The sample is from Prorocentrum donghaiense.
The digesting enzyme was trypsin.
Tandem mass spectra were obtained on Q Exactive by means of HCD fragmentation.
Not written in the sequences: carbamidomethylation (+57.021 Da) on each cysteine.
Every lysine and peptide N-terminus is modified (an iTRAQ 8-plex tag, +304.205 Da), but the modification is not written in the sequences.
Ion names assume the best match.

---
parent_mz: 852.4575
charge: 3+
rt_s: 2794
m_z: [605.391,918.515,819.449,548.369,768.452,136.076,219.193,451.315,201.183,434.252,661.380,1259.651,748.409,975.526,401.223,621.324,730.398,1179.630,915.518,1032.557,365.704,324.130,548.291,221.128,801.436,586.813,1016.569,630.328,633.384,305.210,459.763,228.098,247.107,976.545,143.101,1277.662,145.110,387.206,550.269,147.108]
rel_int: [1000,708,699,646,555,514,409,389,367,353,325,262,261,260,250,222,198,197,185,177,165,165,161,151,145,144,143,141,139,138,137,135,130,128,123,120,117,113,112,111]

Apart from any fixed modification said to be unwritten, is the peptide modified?
No reportable modification.

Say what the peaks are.
451.315 y1 +K | 548.369 y2 +P | 605.391 y3 +G | 768.452 y4 +Y | 915.518 y5 +F | 1016.569 y6 +T | 1179.630 y7 +Y | 434.252 b1 +E | 548.291 b3 +GG | 661.380 b4 +I | 748.409 b5 +S | 819.449 b6 +A | 918.515 b7 +V | 975.526 b8 +G | 1032.557 b9 +G | 1277.662 b12 +TGS | 730.398 b5-18 | 801.436 b6-18 | 1259.651 b12-18 | 633.384 a4 | 136.076 imm Y | 305.210 cleaved tag

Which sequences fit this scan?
{"EGGISAVGGTGSVYTFYGPK": "99%"}